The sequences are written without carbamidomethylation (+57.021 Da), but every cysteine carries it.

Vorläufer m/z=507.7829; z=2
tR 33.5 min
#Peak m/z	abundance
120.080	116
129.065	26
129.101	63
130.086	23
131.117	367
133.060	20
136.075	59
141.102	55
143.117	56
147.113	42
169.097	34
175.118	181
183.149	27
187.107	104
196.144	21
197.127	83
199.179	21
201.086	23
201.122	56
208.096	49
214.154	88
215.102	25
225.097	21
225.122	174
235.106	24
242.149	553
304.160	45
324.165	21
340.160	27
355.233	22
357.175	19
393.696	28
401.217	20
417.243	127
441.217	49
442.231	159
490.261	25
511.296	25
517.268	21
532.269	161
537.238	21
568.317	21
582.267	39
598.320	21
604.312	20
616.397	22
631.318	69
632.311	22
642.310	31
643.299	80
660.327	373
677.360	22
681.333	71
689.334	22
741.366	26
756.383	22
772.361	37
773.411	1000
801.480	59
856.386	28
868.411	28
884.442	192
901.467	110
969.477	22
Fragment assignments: y1 +R (175.118); y2 +E (304.160); y3 +L (417.243); y4 +D (532.269); y5 +Q (660.327); y6 +I (773.411); y7 +Q (901.467); b2 +LQ (242.149); b3 +I (355.233); b5 +QD (598.320); y5-17 (643.299); y6-17 (756.383); y7-17 (884.442); y7-18^2 (442.231); b2-17 (225.122); a2 (214.154); int IQD (357.175)
Proposed peptide: LQIQDLER
Probability: 99%
Close rivals: -
Modified residues: none
Formula: C43H75N13O15
Calculated mass: 1013.5506 Da
Precursor mass error: +0.7 ppm
Intensity explained: 61%
Backbone bonds with an ion: 7 of 7
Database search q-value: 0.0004
Protein match: Uncharacterized protein (CELE_K04G2.10, Q21229)
Residues: 48-55
Precursor neutral mass: 1013.551 Da

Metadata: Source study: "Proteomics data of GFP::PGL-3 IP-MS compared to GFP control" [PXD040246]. Organism(s): Caenorhabditis elegans. Sample details: material: embryos; treatment: heat stress (26 °C); extract: GFP-Trap immunoprecipitation. The protease used was trypsin. Fragmentation was carried out by HCD, with Orbitrap Exploris 480 as the instrument.